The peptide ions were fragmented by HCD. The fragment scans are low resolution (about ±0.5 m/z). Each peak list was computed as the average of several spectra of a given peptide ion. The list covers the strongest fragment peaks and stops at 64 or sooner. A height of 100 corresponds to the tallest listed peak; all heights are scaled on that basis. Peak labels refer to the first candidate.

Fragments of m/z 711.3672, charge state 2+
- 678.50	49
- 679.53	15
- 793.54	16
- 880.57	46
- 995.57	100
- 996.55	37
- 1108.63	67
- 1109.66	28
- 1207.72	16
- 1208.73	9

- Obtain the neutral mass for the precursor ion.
  Neutral mass = 2 × (m/z − 1.00728) = 1420.720 Da.

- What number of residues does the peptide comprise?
  It has 13 residues.

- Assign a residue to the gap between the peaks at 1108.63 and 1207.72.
  The separation is 99.09, consistent with valine (V) at residue mass 99.07.

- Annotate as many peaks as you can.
  678.50 is y6 | 793.54 is y7 +D | 880.57 is y8 +S | 995.57 is y9 +D | 1108.63 is y10 +I | 1207.72 is y11 +V | 679.53 is y6 M+1 | 996.55 is y9 M+1 | 1109.66 is y10 M+1 | 1208.73 is y11 M+1

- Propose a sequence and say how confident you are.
  DVVIDSDAGLYVR
Confidence: 0.99
Competing matches: none

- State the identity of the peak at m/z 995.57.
  What appears at m/z 995.57 is y9, namely the last 9 residues (DSDAGLYVR), charge 1+.

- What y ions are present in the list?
  y6, y7, y8, y9, y10 and y11.